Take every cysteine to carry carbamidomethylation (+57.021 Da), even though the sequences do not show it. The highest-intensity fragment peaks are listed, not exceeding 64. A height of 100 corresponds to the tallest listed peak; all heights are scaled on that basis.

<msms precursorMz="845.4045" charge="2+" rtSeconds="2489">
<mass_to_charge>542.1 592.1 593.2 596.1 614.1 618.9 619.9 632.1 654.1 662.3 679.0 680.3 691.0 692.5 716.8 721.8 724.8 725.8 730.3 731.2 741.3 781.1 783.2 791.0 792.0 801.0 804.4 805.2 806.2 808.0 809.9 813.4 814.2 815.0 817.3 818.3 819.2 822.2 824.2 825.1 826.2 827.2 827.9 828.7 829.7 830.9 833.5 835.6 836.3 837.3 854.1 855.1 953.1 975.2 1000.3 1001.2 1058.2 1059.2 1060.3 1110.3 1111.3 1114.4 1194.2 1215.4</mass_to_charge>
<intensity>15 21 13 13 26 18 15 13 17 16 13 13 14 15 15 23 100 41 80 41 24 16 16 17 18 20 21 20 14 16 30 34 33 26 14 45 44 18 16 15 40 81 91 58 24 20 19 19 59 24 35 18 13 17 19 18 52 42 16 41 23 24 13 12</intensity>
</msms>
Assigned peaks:
614.1,b(7)-H2O
632.1,b(7)
654.1,y(6)
730.3,y(15) 2+
741.3,y(7)
836.3,parent-H2O 2+
854.1,y(8)
855.1,y(8) isotope
1058.2,y(10)
1059.2,y(10) isotope
Suggested sequence: TETGSGVGM[+15.9949]LSSSGLYK 0.90
Mods: oxidation on M9
Calculated monoisotopic mass: 1688.7927 Da
Precursor mass error: +1.0 ppm
Explained intensity: 21%
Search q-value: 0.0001
Neutral mass: 1688.794 Da
Order not fixed by the main ion series: T1-E2, T3-V7, G8-M9, S12-K17

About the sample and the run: Protease used: trypsin. Fragmentation used: CID. The fragment scans are low resolution (about ±0.5 m/z).